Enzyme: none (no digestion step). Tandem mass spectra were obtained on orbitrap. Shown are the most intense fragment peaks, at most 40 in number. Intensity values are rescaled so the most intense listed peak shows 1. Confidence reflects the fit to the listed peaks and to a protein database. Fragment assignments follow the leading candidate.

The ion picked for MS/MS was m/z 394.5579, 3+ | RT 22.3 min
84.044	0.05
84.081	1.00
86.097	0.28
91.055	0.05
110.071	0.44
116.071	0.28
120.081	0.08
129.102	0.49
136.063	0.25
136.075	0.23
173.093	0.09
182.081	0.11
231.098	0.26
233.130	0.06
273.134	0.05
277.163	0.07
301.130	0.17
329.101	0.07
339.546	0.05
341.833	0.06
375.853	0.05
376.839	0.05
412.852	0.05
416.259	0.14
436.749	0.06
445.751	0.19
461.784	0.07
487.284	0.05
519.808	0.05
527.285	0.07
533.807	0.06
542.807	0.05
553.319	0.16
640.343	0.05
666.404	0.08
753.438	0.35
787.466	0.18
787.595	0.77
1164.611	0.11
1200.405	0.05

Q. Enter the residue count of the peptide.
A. It contains 9 residues.

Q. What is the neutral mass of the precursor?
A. 1180.652 Da = 3 × (m/z − 1.00728).

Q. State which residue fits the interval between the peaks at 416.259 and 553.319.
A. The gap amounts to 137.060; the matching residue is histidine (H) at residue mass 137.059.

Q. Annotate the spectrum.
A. {"y3": 416.259, "y4": 553.319, "y4^2": 277.163, "y5": 666.404, "y6": 753.438, "y7^2": 445.751, "y8^2": 527.285, "y7-H2O^2": 436.749, "imm(Q-NH3)": 84.044, "imm(K-NH3)": 84.081, "imm(L/I)": 86.097, "imm(H)": 110.071, "imm(Y)": 136.075}

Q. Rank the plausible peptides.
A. KYHSLHQRL
Estimated confidence: high
Next best: none